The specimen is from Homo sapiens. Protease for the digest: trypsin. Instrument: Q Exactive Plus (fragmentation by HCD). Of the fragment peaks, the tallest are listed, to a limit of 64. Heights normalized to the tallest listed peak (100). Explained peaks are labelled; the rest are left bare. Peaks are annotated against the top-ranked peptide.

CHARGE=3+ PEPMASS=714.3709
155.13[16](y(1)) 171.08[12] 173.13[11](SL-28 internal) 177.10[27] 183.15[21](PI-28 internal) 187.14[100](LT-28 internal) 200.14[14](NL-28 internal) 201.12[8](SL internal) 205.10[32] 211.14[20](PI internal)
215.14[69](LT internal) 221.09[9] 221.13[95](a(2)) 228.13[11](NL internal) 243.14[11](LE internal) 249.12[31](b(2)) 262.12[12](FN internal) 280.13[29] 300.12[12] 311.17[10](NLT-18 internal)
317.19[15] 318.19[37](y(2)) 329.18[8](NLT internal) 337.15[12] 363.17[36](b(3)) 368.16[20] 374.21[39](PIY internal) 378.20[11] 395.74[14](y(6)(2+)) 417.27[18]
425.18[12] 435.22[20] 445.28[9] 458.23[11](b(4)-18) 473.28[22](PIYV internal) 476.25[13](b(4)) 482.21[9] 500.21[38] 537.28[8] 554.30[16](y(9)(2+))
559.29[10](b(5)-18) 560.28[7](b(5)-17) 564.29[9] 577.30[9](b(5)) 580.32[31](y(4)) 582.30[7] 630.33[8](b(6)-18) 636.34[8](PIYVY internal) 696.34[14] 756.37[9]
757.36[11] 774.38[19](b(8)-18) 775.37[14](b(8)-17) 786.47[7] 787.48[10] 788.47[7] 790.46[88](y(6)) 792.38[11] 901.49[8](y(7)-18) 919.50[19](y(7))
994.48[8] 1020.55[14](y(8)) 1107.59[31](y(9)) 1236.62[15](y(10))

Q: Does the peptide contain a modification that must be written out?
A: Modified: yes (a heavy SILAC label on K19).

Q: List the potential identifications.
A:
1) TFNLTAGSLESTEPIYVYK[+8.0142], near certain

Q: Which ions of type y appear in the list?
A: y1, y2, y4, y6, y7, y8, y9 and y10.